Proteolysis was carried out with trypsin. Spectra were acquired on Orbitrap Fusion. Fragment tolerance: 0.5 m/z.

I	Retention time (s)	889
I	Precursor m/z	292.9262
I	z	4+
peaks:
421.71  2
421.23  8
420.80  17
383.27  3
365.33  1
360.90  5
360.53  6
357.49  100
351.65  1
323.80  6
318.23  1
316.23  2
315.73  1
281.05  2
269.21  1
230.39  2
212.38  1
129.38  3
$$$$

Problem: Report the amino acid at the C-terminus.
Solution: Lysine, i.e. K.

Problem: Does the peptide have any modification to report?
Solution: No modifications to list.

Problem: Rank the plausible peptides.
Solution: VTKPLAGHFAK (99%)

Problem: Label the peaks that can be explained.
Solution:
- y8 2+, 420.80
- y9 3+, 323.80
- y10 3+, 357.49

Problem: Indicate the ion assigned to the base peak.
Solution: What appears at m/z 357.49 is y10 3+, namely the last 10 residues (TKPLAGHFAK), charge 3+.

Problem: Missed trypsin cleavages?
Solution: The peptide contains none.

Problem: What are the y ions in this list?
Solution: y8, y9 and y10.